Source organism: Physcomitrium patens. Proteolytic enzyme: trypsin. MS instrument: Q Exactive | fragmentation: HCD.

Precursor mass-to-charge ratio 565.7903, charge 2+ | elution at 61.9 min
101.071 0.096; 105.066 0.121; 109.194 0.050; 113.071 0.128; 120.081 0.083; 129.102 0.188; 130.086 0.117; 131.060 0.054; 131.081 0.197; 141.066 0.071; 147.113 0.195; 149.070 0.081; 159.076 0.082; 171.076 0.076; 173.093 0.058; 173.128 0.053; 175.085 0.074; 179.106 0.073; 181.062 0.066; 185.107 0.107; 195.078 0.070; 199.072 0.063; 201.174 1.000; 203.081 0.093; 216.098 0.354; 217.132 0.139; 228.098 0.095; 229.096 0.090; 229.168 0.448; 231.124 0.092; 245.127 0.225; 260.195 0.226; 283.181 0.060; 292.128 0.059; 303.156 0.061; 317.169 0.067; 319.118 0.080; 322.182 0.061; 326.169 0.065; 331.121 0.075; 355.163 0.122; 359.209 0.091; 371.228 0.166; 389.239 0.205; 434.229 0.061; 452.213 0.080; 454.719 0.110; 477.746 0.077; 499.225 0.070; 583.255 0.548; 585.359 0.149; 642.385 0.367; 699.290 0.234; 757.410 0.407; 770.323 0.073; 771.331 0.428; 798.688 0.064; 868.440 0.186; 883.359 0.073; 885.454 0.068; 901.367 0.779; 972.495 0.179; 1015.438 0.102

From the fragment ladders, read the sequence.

The precursor appears at m/z 565.7903 with charge 2+; its neutral mass is 1129.566 Da.

Series: y; read from: C-terminus; start: water plus a proton (19.018):
y1 147.113: +128.095 = K
y2 260.195: +113.082 = L/I
y3 389.239: +129.044 = E
y5 585.359: +196.120 = maybe P + V; order not shown
y6 642.385: +57.026 = G
y7 757.410: +115.025 = D
y8 885.454: +128.044 = Q
y9 972.495: +87.041 = S
Final y -> MH+: 158.08 = maybe A + S, or G + T; order not shown

From these steps alone: <158.08>SQDG<196.120>ELK. L = Leu or Ile.

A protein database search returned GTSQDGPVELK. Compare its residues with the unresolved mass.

GT accounts for the 158.08 gap (calc. 158.069).
PV accounts for the 196.120 gap (calc. 196.121).
The peptide's calculated mass is 1129.562 Da.

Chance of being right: 0.99
Annotation: 147.113 = y1, 260.195 = y2, 389.239 = y3, 585.359 = y5, 642.385 = y6, 757.410 = y7, 885.454 = y8, 972.495 = y9, 159.076 = b2, 129.102 = y1-18, 130.086 = y1-17, 371.228 = y3-18, 868.440 = y8-17, 434.229 = y8-18^2, 477.746 = y9-18^2, 141.066 = b2-18, 228.098 = b3-18, 131.081 = a2, 326.169 = internal PVE, 101.071 = Imm-Q